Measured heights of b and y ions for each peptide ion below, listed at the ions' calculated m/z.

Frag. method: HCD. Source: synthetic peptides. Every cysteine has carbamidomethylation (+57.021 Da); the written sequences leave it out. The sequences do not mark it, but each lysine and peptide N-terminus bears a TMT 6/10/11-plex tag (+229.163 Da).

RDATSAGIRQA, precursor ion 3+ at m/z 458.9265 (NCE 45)
BEGIN PEAKS
193.6393:31 b1++,
218.1135:10 y2,
251.1528:82 b2++,
286.6713:9 b3++,
337.1952:7 b4++,
374.2146:18 y3,
380.7112:29 b5++,
386.2713:6 b1,
416.2297:27 b6++,
444.7405:100 b7++,
501.2982:19 b2,
544.3202:70 y5,
572.3354:3 b3,
579.3331:2 b9++,
615.3573:36 y6,
673.3831:2 b4,
702.3893:30 y7,
760.4151:7 b5,
803.4370:16 y8,
831.4522:6 b6,
874.4741:7 y9,
888.4736:31 b7,
989.5010:4 y10,
1001.5577:2 b8
END PEAKS

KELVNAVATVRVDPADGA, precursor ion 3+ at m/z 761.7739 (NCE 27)
BEGIN PEAKS
358.7390:40 b2++,
415.2810:20 b3++,
430.1932:40 y5,
464.8152:60 b4++,
521.8367:40 b5++,
557.3552:100 b6++,
606.8895:100 b7++,
642.4080:40 b8++,
927.5643:60 b13++,
1000.5058:20 y10,
1011.6093:20 b15++,
1071.5430:40 y11
END PEAKS

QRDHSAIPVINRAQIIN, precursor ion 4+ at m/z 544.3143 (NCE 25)
BEGIN PEAKS
133.0608:36 y1,
246.1448:8 y2,
315.1821:3 b3++,
378.8788:2 b8+++,
462.7461:2 b6++,
519.2881:17 b7++,
539.6443:3 b12+++,
563.3233:3 b13+++,
606.0095:42 b14+++,
606.3428:53 y16+++,
617.3487:11 b9++,
643.7042:100 b15+++,
673.8907:1 b10++,
681.3989:99 b16+++,
908.5106:1 b14++,
909.0107:2 y16++,
965.0526:4 b15++
END PEAKS

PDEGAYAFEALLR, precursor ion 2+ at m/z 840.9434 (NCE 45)
BEGIN PEAKS
175.1190:100 y1,
288.2030:14 y2,
327.2230:2 b1,
401.2871:8 y3,
442.2499:91 b2,
472.3242:38 y4,
571.2925:13 b3,
601.3668:4 y5,
628.3140:14 b4,
699.3511:43 b5,
748.4352:3 y6,
819.4723:4 y7,
862.4144:32 b6,
933.4515:32 b7,
982.5356:3 y8,
1080.5199:7 b8,
1110.5942:8 y10,
1209.5625:5 b9,
1239.6368:13 y11,
1280.5996:1 b10,
1354.6637:3 y12,
1506.7678:1 b12
END PEAKS

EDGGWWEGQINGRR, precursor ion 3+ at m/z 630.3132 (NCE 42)
BEGIN PEAKS
175.1190:81 y1,
194.6244:2 y3++,
251.6459:2 y4++,
308.1879:4 y5++,
331.2201:17 y2,
359.2128:22 b1,
372.2172:5 y6++,
388.2415:5 y3,
400.7279:24 y7++,
465.2492:3 y8++,
474.2397:47 b2,
502.2845:7 y4,
531.2612:23 b3,
558.2889:6 y9++,
588.2827:100 b4,
615.3685:5 y5,
708.3500:12 y12++,
743.4271:2 y6,
765.8635:2 y13++,
774.3620:59 b5,
800.4485:6 y7,
929.4911:3 y8,
960.4413:10 b6,
1089.4839:2 b7
END PEAKS

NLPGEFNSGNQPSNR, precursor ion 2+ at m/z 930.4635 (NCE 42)
BEGIN PEAKS
175.1190:11 y1,
289.1619:3 y2,
344.2131:100 b1,
376.1939:1 y3,
457.2972:22 b2,
473.2467:16 y4,
554.3500:1 b3,
601.3052:2 y5,
611.3714:2 b4,
740.4140:6 b5,
772.3696:3 y7,
859.4017:2 y8,
887.4824:2 b6,
973.4446:2 y9,
1001.5254:1 b7,
1120.5131:3 y10,
1306.5770:2 y12,
1403.6299:7 y13
END PEAKS